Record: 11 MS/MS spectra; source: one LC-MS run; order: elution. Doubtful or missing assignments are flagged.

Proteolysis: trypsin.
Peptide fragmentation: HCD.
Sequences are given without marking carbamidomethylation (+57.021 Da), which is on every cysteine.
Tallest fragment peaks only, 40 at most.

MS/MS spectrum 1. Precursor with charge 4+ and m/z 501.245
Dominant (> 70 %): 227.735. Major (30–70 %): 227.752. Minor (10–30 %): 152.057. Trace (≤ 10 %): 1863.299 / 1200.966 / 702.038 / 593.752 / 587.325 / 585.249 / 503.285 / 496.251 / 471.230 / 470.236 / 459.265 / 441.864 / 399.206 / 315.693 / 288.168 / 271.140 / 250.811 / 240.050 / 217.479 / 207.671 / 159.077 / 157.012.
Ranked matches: {"AAQQAASSSGQGQQAQTPTGK": "weak, 60%"}
Peak annotations: 271.14 = b3 | 399.21 = b4 | 470.24 = b5 | 471.23 = y9-17^2+ | 503.29 = y5

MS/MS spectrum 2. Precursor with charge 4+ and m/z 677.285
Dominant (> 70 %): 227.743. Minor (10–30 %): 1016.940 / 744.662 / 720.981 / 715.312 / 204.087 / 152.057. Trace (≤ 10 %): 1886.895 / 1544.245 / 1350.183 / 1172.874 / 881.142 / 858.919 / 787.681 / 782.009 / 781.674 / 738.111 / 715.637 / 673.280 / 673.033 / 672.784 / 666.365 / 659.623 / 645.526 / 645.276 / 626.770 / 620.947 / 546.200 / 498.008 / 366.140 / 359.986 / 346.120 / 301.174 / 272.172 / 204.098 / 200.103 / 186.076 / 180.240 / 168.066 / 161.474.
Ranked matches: {"(ac)-SGCQAQGDCCSRPYGAQDKEHPR": "strong, 90%"}
Peak annotations: 272.17 = y2 | 346.12 = internal GCQ | 546.20 = b5 | 620.95 = y15^3+ | 666.37 = y5 | 672.78 = p-18^4+ | 673.03 = p-17^4+ | 673.28 = p-17^4+ M+1 | 720.98 = y18^3+ | 744.66 = y19^3+ | 1016.94 = y17^2+

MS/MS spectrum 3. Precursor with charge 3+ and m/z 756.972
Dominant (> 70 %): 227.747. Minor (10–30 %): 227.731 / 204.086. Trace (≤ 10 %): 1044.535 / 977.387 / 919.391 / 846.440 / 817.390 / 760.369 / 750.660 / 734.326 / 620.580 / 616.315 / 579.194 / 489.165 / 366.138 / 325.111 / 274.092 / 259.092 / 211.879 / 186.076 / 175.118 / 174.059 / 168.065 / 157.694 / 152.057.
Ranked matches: {"(ac)-MEEGSSGGSGGSDSNAGGSGGAQQR": "strong, 90%"}
Peak annotations: 174.06 = b1 | 175.12 = y1 | 489.17 = b4 | 616.32 = y6 | 760.37 = y8 | 817.39 = y9 | 919.39 = y22^2+

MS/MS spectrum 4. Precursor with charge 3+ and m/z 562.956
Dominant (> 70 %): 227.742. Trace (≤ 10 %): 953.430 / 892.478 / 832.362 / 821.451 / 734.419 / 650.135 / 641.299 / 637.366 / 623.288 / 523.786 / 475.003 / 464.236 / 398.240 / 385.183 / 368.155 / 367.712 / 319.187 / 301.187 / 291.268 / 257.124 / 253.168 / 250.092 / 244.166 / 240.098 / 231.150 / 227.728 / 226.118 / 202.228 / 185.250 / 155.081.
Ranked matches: {"QQQQQPGASPPAAPGPK": "very strong, 99%"}
Peak annotations: 226.12 = internal PGA | 240.10 = b2-17 | 244.17 = y2 | 257.12 = b2 | 301.19 = y3 | 319.19 = y7^2+ | 367.71 = y8^2+ | 368.16 = b3-17 | 385.18 = b3 | 398.24 = y4 | 523.79 = y12^2+ | 623.29 = b5-18 | 637.37 = y7 | 641.30 = b5 | 734.42 = y8 | 821.45 = y9

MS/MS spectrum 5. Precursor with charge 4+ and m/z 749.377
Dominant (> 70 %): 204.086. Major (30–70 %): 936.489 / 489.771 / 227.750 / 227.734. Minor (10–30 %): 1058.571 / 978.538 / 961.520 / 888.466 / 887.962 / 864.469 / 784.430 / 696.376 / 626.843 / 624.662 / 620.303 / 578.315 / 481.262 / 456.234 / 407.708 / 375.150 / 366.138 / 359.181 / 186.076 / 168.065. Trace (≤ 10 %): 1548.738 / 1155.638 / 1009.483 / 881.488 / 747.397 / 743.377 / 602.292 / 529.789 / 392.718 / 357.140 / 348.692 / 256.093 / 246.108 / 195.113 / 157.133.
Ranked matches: {"AIASASASASGPCIHQQPPGQPPPPQLSSR": "weak, 60%"}
Peak annotations: 157.13 = a2 | 392.72 = y7^2+ | 481.26 = y9-17^2+ | 489.77 = y9^2+ | 784.43 = y7 | 881.49 = y8 | 978.54 = y9

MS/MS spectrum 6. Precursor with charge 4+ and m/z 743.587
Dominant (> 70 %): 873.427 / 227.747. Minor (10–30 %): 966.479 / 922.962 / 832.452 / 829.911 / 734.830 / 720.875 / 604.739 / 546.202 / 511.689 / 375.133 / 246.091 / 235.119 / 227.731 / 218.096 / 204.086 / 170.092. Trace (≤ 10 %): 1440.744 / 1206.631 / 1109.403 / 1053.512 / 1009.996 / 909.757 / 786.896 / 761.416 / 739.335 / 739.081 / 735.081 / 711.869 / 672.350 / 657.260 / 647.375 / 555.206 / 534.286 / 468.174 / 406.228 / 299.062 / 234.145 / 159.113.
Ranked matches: {"NMESSSETSSSVSSMPHSSSIANLQTASK": "very strong, 99%"}
Peak annotations: 218.10 = a2 | 234.15 = y2 | 235.12 = internal PH | 246.09 = b2 | 375.13 = b3 | 406.23 = y4 | 534.29 = y5 | 647.38 = y6 | 672.35 = y13^2+ | 711.87 = y14-18^2+ | 720.88 = y14^2+ | 739.08 = p-18^4+ | 739.34 = p-17^4+ | 761.42 = y7 | 829.91 = y16^2+ | 832.45 = y8 | 873.43 = y17^2+ | 922.96 = y18^2+ | 966.48 = y19^2+ | 1010.00 = y20^2+ | 1053.51 = y21^2+ | 1109.40 = b11-18 | 1206.63 = y12 | 1440.74 = y14

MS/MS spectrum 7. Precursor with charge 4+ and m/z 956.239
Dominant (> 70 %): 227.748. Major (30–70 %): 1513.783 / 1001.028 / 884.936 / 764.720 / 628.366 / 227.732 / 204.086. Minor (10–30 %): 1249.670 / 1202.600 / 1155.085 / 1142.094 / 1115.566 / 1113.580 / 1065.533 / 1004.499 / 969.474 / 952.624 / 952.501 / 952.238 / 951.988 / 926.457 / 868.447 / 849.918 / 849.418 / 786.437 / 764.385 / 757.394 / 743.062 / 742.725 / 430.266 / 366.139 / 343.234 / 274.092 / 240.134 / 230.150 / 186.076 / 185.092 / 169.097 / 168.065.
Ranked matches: {"TKPMASVTNAHTASTQAAPAAVTTPTLSSNQGTPTSPVK": "strong, 90%"}
Peak annotations: 230.15 = b2 | 240.13 = internal AAP | 343.23 = y3 | 430.27 = y4 | 628.37 = y6 | 757.39 = y15^2+ | 786.44 = y8 | 849.42 = b17^2+ | 849.92 = b17^2+ M+1 | 884.94 = b18^2+ | 951.99 = p-17^4+ | 952.24 = p-17^4+ M+1 | 1004.50 = b21^2+ | 1065.53 = b33^3+ | 1115.57 = y11 | 1155.09 = b24^2+ | 1202.60 = y12 | 1513.78 = y15

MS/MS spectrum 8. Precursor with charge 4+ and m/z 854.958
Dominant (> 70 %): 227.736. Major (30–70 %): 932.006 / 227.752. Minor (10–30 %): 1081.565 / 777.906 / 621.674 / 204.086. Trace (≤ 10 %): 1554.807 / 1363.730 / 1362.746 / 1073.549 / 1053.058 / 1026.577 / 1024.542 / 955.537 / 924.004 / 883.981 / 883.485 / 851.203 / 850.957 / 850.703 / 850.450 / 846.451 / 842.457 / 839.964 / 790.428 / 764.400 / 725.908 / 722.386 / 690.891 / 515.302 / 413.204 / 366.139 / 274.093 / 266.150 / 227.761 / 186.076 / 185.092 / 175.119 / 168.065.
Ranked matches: {"KMLAAQAQLATQGGGQPSVEAPAAPRPTATQLTR": "strong, 90%"}
Peak annotations: 175.12 = y1 | 185.09 = internal PS | 413.20 = internal PSVE | 515.30 = b5 | 621.67 = y18^3+ | 725.91 = y14^2+ | 777.91 = b16^2+ | 839.96 = y16^2+ | 842.46 = b8 | 850.45 = p-18^4+ | 850.70 = p-17^4+ | 850.96 = p-17^4+ M+1 | 851.20 = p-17^4+ M+2 | 883.49 = y17^2+ | 883.98 = y17^2+ M+1 | 932.01 = y18^2+ | 955.54 = b9 | 1024.54 = y20^2+ | 1026.58 = b10 | 1053.06 = y21^2+ | 1081.57 = y22^2+ | 1362.75 = y13-17 | 1554.81 = b16

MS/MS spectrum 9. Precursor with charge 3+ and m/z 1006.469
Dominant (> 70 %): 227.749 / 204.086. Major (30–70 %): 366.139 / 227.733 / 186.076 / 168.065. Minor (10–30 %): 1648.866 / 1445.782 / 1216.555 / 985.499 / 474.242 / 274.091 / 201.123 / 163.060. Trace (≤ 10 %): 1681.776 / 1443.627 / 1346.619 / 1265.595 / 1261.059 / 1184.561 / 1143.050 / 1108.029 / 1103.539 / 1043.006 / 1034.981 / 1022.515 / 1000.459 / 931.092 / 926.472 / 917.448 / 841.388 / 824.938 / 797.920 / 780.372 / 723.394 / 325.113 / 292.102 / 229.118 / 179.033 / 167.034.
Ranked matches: {"DLSGDSGTAEDPSLLNTKPSDGGTLDGNQR": "strong, 90%"}
Peak annotations: 201.12 = a2 | 229.12 = b2 | 474.24 = y4 | 780.37 = y15^2+ | 917.45 = y9 | 985.50 = y19^2+ | 1000.46 = p-18^3+ | 1043.01 = y20^2+ | 1143.05 = y22^2+ | 1184.56 = y23-18^2+ | 1216.56 = y12 | 1265.60 = y25^2+

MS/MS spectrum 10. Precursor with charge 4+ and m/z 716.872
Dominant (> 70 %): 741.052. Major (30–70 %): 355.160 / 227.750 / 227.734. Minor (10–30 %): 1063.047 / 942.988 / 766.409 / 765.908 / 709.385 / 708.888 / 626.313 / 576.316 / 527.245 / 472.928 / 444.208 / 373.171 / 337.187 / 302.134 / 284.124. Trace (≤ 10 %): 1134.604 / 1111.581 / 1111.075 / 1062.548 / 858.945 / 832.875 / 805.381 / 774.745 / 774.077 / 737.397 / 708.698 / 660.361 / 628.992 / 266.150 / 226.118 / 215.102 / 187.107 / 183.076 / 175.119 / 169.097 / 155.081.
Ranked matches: {"(ac)-SATAATVPPAAPAGEGGPPAPPPNLTSNRR": "strong, 90%"}
Peak annotations: 155.08 = internal GP | 169.10 = internal PA | 175.12 = y1 | 183.08 = b2-18 | 226.12 = internal PAG | 266.15 = internal PPA | 284.12 = b3-18 | 302.13 = b3 | 337.19 = internal PPAA | 355.16 = b4-18 | 373.17 = b4 | 444.21 = b5 | 472.93 = y13^3+ | 527.25 = b6-18 | 576.32 = y10^2+ | 626.31 = b7-18 | 628.99 = y19^3+ | 660.36 = y12^2+ | 708.70 = y22^3+ | 708.89 = y13^2+ | 709.39 = y13^2+ M+1 | 737.40 = y14^2+ | 741.05 = y23^3+ | 765.91 = y15^2+ | 766.41 = y15^2+ M+1 | 774.08 = y24^3+ | 858.95 = y17^2+ | 942.99 = y19^2+ | 1062.55 = y22^2+ | 1063.05 = y22^2+ M+1 | 1111.08 = y23^2+ | 1111.58 = y23^2+ M+1 | 1134.60 = y10-17

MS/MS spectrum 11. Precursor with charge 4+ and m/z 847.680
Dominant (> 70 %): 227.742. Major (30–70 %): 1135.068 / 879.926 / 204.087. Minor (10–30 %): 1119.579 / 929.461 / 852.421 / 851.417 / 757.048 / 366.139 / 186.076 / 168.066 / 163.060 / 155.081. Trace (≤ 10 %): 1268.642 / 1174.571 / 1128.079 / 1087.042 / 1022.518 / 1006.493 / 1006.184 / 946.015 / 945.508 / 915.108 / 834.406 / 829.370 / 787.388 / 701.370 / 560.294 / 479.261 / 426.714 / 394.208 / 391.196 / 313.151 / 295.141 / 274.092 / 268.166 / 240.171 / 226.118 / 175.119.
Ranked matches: {"QSGTPPGVGAPGIPGASVVGGAGGREPSTTSGGGQLNR": "strong, 90%"}
Peak annotations: 175.12 = y1 | 226.12 = internal GAP | 268.17 = internal PGI | 313.15 = internal PGAS | 479.26 = internal PPGVGA | 701.37 = y7 | 757.05 = y25^3+ | 787.39 = y16^2+ | 834.41 = b10-18 | 851.42 = y18^2+ | 852.42 = b10 | 879.93 = y19^2+ | 929.46 = y20^2+ | 1006.49 = b12 | 1022.52 = y22^2+ | 1119.58 = b13 | 1135.07 = y25^2+ | 1174.57 = y12 | 1268.64 = y28^2+